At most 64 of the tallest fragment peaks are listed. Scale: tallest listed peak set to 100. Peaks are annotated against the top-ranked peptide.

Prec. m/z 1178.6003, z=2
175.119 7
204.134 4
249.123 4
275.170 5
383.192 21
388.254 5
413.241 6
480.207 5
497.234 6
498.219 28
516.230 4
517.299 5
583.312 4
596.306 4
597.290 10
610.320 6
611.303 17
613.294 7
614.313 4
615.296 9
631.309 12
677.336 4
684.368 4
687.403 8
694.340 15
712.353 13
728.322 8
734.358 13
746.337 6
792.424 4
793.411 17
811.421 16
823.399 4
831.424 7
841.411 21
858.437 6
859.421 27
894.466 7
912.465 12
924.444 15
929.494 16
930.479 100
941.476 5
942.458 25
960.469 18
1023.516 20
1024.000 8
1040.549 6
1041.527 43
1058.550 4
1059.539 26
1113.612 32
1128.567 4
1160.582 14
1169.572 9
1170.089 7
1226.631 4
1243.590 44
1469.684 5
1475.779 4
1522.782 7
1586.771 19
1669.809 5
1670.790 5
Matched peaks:
204.134,y_2 +GK
275.170,y_3 +A
388.254,y_4 +L
517.299,y_5 +E
687.403,y_7 +GI
1113.612,y_11
684.368,b_5
1128.567,b_11
1243.590,b_12 +D
1469.684,b_14 +PE
1669.809,b_16 +SI
1041.527,b_20++
613.294,b_12-H2O++
1170.089,parent-NH3++
413.241,int IGIE
Interpretation: (+57.02)-LIRDEASGSAADPESIGIELAGK
How sure: outside chance
Close rivals: LIRDE(+57.02)ASGSAADPESIGIELAGK [outside chance]; LIRD(+57.02)EASGSAADPESIGIELAGK [outside chance]
The fragments leave the site open.

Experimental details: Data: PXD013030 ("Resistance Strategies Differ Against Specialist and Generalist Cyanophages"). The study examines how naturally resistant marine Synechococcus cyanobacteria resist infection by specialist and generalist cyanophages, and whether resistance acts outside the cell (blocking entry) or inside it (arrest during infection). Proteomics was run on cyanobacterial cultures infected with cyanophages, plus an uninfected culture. Protease: trypsin. The fragmentation method was HCD, and the measurements were made on Q Exactive.